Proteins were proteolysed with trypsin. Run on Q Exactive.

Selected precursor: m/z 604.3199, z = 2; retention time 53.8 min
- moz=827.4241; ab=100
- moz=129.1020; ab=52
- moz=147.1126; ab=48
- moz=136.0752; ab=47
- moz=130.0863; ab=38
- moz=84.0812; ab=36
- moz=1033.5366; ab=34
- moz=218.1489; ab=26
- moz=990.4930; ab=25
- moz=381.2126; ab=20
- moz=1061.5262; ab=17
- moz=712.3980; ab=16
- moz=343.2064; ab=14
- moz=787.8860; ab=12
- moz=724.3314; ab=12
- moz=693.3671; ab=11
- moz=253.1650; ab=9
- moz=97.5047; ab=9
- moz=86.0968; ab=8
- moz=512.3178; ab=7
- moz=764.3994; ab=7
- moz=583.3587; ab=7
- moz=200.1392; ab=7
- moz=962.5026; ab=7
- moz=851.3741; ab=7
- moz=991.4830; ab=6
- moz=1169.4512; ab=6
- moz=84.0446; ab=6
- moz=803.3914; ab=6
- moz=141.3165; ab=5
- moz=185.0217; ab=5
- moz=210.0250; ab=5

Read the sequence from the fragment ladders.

The uncharged mass of the precursor at m/z 604.3199 (2+) is 1206.625 Da.

y series, C-terminal residue first, counted from water plus a proton (19.018):
y1 147.1126: +128.0948 = K
y2 218.1489: +71.0363 = A
y3 381.2126: +163.0637 = Y
Intact peptide (MH+) less the final y ion: 826.42 = a stretch of undetermined residues

The b ladder begins at 1.007 (a proton) and is read from the N-terminus:
b ion 512.3178: +511.3105 = a stretch of undetermined residues
b ion 583.3587: +71.0409 = A
b ion 712.3980: +129.0393 = E
b ion 827.4241: +115.0261 = D
b ion 990.4930: +163.0689 = Y
b ion 1061.5262: +71.0332 = A
The last b ion falls 128.10 short of MH+ minus water, which corresponds to K

Putting the steps together: <511.3105>AEDYAK. This is not a full sequence.

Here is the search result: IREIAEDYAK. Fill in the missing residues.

IREI accounts for the 511.3105 gap (calc. 511.312).
Total: 1206.624 Da calculated, 1206.625 Da from the precursor.

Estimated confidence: 0.99
Assigned peaks: 827.4241 (b7); 129.1020 (y1-H2O); 147.1126 (y1); 136.0752 (immonium Y); 130.0863 (y1-NH3); 84.0812 (immonium K-NH3); 1033.5366 (a9); 218.1489 (y2); 990.4930 (b8); 381.2126 (y3); 1061.5262 (b9); 712.3980 (b6); 253.1650 (b2-NH3); 86.0968 (immonium L/I); 512.3178 (b4); 583.3587 (b5); 200.1392 (y2-H2O); 84.0446 (immonium E-H2O)